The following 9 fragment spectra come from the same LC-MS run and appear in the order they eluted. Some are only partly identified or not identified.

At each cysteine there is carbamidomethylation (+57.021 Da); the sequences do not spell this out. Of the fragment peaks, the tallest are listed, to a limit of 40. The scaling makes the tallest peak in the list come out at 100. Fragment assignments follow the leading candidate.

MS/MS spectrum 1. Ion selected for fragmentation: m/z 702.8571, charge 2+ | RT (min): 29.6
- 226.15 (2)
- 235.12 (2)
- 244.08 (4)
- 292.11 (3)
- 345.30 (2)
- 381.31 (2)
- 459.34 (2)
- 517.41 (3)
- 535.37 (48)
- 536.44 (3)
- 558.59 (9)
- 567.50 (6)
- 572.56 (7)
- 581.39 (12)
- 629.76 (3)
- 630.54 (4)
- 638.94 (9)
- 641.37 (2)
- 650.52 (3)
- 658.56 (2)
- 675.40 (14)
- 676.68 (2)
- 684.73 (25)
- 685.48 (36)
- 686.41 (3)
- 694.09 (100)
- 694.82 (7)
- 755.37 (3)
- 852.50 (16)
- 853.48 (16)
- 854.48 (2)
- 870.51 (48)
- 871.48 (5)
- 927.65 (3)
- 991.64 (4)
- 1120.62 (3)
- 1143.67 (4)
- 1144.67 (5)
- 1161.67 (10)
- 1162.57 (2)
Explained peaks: y2 244.08; y3 381.31; y5 535.37; y6 650.52; y9 991.64; y10 1120.62; y11++ 638.94; b6 755.37; b7 870.51; b8 927.65; b10 1161.67; b10++ 581.39; y2-H2O 226.15; y5-H2O 517.41; b7-H2O 852.50; b7-NH3 853.48; b10-H2O 1143.67; b10-NH3 1144.67; parent-H2O++ 694.09; y5 13C 536.44; b7-NH3 13C 854.48; b7 13C 871.48; b10 13C 1162.57
Sequences that fit: {"QREPLMDGPHPK": "99%"}
Calculated mass: 1403.6980 Da; Error: +1.2 ppm; Share of listed intensity explained: 70%; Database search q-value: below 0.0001; Protein's organism: Staphylococcus aureus; Order not shown by the fragments: P4-M6, P11-K12

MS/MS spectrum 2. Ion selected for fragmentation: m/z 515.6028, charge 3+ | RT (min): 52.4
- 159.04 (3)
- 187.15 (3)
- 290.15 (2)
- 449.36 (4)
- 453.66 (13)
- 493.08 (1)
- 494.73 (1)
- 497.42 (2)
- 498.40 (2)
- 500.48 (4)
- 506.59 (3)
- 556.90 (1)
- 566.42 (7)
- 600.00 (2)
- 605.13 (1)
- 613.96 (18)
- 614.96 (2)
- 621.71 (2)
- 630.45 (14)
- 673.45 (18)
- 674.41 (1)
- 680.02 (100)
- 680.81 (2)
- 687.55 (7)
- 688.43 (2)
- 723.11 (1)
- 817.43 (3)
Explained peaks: y9++ 566.42; y10++ 630.45; y11++ 680.02; y11+++ 453.66; b2 187.15; a2 159.04
Sequences that fit: {"SVVQVEDNIEREK": "90%"}
Calculated mass: 1543.7842 Da; Error: +1.5 ppm; Share of listed intensity explained: 63%; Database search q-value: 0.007; Protein's organism: Staphylococcus aureus; Order not shown by the fragments: S1-V2, V5-K13

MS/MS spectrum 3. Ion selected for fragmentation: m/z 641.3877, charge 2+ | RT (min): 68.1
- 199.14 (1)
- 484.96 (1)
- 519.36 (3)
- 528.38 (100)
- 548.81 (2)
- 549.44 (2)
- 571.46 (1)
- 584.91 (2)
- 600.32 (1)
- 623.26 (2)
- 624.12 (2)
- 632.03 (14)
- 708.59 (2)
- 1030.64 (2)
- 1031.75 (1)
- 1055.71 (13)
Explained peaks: y9 1055.71; y9++ 528.38; y10++ 584.91; y9-H2O++ 519.36; parent-H2O++ 632.03
Sequences that fit: {"IIPSYHALIVR": "90%"}
Calculated mass: 1280.7605 Da; Error: +0.3 ppm; Share of listed intensity explained: 88%; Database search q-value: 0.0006; Protein's organism: Staphylococcus aureus; Order not shown by the fragments: P3-R11

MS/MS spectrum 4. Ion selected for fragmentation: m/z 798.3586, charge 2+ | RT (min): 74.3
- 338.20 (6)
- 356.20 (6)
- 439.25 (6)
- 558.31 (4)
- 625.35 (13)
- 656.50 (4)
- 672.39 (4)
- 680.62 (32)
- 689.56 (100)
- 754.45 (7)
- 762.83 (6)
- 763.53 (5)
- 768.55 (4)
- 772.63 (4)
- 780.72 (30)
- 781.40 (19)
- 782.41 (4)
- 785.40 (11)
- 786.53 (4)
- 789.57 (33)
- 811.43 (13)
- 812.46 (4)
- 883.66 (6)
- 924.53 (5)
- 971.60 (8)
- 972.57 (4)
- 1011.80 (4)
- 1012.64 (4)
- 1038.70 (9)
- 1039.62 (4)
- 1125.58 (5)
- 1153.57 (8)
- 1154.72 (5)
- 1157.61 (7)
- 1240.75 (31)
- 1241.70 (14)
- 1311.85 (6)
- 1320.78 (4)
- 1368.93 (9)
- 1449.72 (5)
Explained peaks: y3 439.25; y4 625.35; y5 754.45; y6 811.43; y7 924.53; y8 1038.70; y9 1153.57; y10 1240.75; y11++ 689.56; y12++ 762.83; b3 356.20; b5 558.31; b6 672.39; b7 785.40; b9 971.60; b10 1157.61; b11 1320.78; b12 1449.72; y11-H2O++ 680.62; b3-H2O 338.20; b7-NH3 768.55; parent-H2O++ 789.57; b7 13C 786.53; y6 13C 812.46; b9 13C 972.57; y8 13C 1039.62; y9 13C 1154.72; y10 13C 1241.70
Sequences that fit: {"AFHSDNLGEWYEK": "99%"}
Calculated mass: 1594.7052 Da; Error: -1.6 ppm; Share of listed intensity explained: 78%; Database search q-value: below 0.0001; Protein's organism: Staphylococcus aureus; Order not shown by the fragments: none

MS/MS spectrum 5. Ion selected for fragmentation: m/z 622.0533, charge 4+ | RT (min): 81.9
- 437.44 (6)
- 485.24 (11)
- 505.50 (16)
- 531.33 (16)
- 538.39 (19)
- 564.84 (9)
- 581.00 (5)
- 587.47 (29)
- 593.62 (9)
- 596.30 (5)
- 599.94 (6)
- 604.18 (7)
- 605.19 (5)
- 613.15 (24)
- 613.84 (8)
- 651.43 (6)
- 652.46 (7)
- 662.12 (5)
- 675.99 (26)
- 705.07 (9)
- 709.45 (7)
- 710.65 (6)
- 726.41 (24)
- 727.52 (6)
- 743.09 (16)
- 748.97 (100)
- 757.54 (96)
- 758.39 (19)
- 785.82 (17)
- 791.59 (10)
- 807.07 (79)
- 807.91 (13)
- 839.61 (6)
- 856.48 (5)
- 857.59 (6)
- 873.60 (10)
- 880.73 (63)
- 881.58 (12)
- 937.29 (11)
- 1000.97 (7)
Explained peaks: y5 531.33; y12++ 675.99; y13++ 757.54; y13+++ 505.50; y14++ 807.07; y15++ 880.73; y15+++ 587.47; y16++ 937.29; y17++ 1000.97; y19+++ 748.97; y20+++ 791.59; b4 485.24; b6 726.41; b7 873.60; b5-NH3 596.30; b6-NH3 709.45; b7-NH3 856.48; b6 13C 727.52
Sequences that fit: {"LQNEQIFVYVCHGNHDPLSSK": "99%"}
Calculated mass: 2484.1856 Da; Error: -0.6 ppm; Share of listed intensity explained: 70%; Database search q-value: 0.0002; Protein's organism: Staphylococcus aureus; Order not shown by the fragments: N3-E4, V10-D16, P17-K21

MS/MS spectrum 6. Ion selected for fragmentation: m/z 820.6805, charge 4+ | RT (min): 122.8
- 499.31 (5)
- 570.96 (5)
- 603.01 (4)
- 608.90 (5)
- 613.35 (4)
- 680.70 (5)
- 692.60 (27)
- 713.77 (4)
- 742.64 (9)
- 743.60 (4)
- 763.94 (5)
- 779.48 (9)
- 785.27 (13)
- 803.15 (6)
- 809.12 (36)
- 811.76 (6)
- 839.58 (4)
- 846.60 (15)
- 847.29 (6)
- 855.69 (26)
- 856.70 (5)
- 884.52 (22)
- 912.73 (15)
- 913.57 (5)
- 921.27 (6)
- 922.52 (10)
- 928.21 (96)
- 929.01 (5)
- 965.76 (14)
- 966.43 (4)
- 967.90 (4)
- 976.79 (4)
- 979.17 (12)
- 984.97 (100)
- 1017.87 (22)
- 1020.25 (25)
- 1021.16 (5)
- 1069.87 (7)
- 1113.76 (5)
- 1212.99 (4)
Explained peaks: y14++ 692.60; y17++ 855.69; y18++ 912.73; y19++ 976.79; y20++ 1020.25; y21++ 1069.87; y22+++ 742.64; y23+++ 785.27; y24+++ 809.12; y26+++ 884.52; y27+++ 928.21; y28+++ 965.76; y29+++ 984.97; y30+++ 1017.87; b5 499.31; b6-NH3 613.35; y25+++ or y17-H2O++ 846.60
Sequences that fit: {"DNVGIMILAQSVSQNPNDPHLGHALAVVGNAK": "99%"}
Calculated mass: 3278.6830 Da; Error: +3.0 ppm; Share of listed intensity explained: 78%; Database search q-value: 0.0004; Order not shown by the fragments: D1-N2, P16-D18, P19-K32

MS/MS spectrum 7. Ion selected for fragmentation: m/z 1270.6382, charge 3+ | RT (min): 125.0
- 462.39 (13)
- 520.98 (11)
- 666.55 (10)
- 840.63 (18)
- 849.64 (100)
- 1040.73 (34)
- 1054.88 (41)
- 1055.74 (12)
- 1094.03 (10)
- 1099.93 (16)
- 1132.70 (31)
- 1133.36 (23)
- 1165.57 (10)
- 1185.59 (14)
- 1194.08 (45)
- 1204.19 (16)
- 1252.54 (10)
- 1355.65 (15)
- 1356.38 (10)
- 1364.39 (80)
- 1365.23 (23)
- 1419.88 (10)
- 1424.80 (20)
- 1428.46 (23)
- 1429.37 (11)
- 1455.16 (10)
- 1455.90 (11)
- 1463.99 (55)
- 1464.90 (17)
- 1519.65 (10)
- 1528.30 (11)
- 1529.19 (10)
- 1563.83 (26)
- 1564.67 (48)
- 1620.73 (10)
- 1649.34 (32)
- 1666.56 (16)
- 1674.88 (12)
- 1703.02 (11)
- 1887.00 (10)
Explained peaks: y4 462.39; y9 1040.73; y9++ 520.98; y11 1252.54; y16++ 849.64; y20++ 1054.88; y25++ 1364.39; y26++ 1428.46; y27++ 1463.99; y28++ 1528.30; y29++ 1563.83; y30++ 1620.73; y31+++ 1099.93; y32+++ 1132.70; y34+++ 1204.19; b14 1424.80; b16 1703.02; b18 1887.00; b7-H2O 666.55; y22++ or b34+++ 1194.08; b32++ or a16 1674.88
Sequences that fit: {"VTVDVGIAEAKPEDYDALLIPGGFSPDHLRGDTEGR": "90%"}
Calculated mass: 3808.8908 Da; Error: +0.5 ppm; Share of listed intensity explained: 65%; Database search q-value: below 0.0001; Protein's organism: Staphylococcus aureus; Order not shown by the fragments: V1-T2, V3-D4, P12-D14, Y15-D16, A17-L18, P21-S25, P26-D27, H28-D32, T33-R36

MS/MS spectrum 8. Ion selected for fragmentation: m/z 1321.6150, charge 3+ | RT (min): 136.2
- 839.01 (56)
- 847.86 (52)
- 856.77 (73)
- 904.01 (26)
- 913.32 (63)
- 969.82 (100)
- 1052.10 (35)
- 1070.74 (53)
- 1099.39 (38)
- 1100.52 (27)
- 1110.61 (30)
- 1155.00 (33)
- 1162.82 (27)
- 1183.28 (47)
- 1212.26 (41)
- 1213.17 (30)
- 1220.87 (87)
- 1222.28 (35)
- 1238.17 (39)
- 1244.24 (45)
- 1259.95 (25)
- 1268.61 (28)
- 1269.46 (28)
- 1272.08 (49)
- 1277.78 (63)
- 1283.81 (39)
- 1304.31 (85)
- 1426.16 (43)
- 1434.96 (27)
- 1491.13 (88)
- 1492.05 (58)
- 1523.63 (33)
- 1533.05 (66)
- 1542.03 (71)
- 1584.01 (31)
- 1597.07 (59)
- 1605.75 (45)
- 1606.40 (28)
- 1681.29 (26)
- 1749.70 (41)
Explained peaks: y13 1523.63; b19++ 1099.39; b21++ 1220.87; b26++ 1491.13; b28++ 1605.75; b15-H2O++ 904.01; y17++ or b16++ 969.82; b30+++ or b20++ 1162.82
Sequences that fit: {"EIVTSNHFNHQEFQIISGDQDIKDALTQFENETD": "65%", "EIVTSNHFNHQEFQVISGEQDIKDALTQFENETD": "25%"}
Different peptides fit this precursor.

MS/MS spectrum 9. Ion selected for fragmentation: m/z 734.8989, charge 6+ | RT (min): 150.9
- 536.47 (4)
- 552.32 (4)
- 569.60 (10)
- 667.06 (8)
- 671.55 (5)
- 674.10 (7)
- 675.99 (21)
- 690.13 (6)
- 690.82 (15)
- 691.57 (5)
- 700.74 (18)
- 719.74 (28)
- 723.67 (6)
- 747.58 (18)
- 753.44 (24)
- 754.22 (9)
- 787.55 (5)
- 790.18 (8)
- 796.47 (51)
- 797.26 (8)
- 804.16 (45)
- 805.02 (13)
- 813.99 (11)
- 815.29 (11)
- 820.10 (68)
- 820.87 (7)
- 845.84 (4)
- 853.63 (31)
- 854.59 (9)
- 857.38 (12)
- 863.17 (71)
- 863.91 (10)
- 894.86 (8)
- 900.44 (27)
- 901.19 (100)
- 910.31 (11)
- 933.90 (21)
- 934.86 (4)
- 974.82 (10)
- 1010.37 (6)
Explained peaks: y20+++ 719.74; y21+++ 753.44; y22+++ 796.47; y23+++ 820.10; y24+++ 863.17; b10++ 552.32; b14++ 804.16; b15++ 853.63; b16++ 910.31; b17++ 974.82
Sequences that fit: {"FGEPSKEAQEIYNIVLEAETSAIQAIKPGIPLKDIDHIAR": "90%"}
Calculated mass: 4403.3377 Da; Error: +2.7 ppm; Share of listed intensity explained: 47%; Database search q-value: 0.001; Protein's organism: Staphylococcus aureus; Order not shown by the fragments: F1-E10, I11-I14, S21-R40

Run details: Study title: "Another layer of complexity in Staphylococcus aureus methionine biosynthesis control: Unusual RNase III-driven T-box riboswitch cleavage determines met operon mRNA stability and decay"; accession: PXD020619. Derived from Staphylococcus aureus subsp. aureus str. Newman. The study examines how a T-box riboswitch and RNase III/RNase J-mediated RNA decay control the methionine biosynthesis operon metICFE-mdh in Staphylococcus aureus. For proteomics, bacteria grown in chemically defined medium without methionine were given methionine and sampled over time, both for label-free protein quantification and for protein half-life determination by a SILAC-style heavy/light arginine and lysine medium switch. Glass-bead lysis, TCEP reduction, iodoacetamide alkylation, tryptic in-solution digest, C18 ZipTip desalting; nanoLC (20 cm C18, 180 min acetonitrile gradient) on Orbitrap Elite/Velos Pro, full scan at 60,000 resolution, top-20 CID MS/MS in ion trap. Protease used: trypsin. Fragmentation = CID. Fragment masses are of low resolution, good to about 0.5 m/z.